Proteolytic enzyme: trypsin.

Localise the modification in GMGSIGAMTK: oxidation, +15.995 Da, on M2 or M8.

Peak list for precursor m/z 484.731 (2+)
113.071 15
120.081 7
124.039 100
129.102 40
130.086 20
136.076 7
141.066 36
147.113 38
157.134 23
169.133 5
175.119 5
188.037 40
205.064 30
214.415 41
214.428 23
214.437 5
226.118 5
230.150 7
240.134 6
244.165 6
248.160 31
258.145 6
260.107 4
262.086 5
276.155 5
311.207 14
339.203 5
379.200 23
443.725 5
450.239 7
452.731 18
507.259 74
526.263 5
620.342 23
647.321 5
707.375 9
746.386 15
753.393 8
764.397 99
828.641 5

Position of the modification: M2. Written out: GM[Oxidation]GSIGAMTK. M2 fits b2 at 205.064, y5 at 507.259 and y8 at 764.397; the alternative, M8, fails to.

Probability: 0.99
Explained peaks: 147.113 [y1]; 248.160 [y2]; 379.200 [y3]; 450.239 [y4]; 507.259 [y5]; 620.342 [y6]; 707.375 [y7]; 764.397 [y8]; 205.064 [b2]; 262.086 [b3]; 129.102 [y1-18]; 130.086 [y1-17]; 230.150 [y2-18]; 746.386 [y8-18]; 141.066 [b2-64]; 526.263 [b7-64]; 452.731 [p-64(2+)]; 240.134 [internal GSI-18]; 258.145 [internal GSI]; 260.107 [internal GAM]